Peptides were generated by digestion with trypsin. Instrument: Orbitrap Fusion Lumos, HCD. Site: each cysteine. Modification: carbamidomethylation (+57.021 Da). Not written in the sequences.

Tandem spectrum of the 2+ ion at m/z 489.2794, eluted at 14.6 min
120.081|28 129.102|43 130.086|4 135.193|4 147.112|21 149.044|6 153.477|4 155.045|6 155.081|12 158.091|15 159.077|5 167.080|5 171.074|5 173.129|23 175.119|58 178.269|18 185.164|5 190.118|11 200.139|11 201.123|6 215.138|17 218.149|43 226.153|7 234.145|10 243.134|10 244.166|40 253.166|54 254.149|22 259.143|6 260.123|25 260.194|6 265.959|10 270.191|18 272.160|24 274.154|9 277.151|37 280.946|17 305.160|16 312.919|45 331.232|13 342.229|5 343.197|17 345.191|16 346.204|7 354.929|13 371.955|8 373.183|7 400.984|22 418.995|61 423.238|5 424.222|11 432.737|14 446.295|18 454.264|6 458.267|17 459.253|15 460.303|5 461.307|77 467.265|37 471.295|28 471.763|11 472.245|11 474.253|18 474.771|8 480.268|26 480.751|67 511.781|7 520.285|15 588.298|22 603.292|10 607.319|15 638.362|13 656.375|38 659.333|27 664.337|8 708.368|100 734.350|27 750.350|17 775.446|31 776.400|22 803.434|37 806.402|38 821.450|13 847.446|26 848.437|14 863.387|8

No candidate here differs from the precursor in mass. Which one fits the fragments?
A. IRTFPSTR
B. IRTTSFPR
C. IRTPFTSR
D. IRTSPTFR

IRTSPTFR, listed as D. Tally of matched b and y ions: 6 for A, 6 for B, 6 for C and 10 for D.

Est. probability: 99%
Ion assignments: 120.081 -> immonium F | 158.091 -> y1-NH3 | 175.119 -> y1 | 253.166 -> b2-NH3 | 270.191 -> b2 | 305.160 -> y2-NH3 | 423.238 -> y3 | 424.222 -> y7-NH3++ | 432.737 -> y7++ | 458.267 -> b4 | 480.268 -> p-H2O++ | 520.285 -> y4 | 607.319 -> y5 | 638.362 -> b6-H2O | 656.375 -> b6 | 708.368 -> y6 | 775.446 -> a7 | 803.434 -> b7 | 847.446 -> y7-NH3